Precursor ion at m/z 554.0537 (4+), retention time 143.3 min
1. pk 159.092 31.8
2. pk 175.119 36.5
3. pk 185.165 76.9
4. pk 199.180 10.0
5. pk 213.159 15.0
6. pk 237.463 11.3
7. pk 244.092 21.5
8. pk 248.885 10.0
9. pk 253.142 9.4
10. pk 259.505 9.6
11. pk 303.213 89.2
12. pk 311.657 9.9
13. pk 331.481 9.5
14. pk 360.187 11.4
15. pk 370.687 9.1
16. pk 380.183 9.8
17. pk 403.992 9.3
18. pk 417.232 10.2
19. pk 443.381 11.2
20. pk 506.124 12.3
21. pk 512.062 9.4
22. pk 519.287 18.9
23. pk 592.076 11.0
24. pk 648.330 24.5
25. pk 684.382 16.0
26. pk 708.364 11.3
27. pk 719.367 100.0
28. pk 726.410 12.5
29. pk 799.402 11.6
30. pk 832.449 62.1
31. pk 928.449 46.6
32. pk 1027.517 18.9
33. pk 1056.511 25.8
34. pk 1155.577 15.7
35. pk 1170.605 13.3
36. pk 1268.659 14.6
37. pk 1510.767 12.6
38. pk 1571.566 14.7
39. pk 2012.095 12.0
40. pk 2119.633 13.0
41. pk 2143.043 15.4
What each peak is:
y6	719.367
y2	303.213
a2	185.165
y7	832.449
y1	175.119
W immonium	159.092
y5	648.330
int. DQ	244.092
y4	519.287
b2	213.159
b10	1268.659
y10-H2O	1170.605
b6	726.410
y6^2	360.187
Rank 1: LVELRDLWDQLIAETDKR
Reliability: almost certain
Next best: none
Calculated mass: 2212.1852 Da; Explained intensity: 59%; Bond coverage: 9 of 17; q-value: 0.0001

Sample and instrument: Sample from Sparus aurata. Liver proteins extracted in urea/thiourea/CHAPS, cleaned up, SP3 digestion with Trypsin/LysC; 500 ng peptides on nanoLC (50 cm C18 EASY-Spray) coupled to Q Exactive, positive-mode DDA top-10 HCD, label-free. The proteins underwent trypsin digestion. Spectrometer: Q Exactive.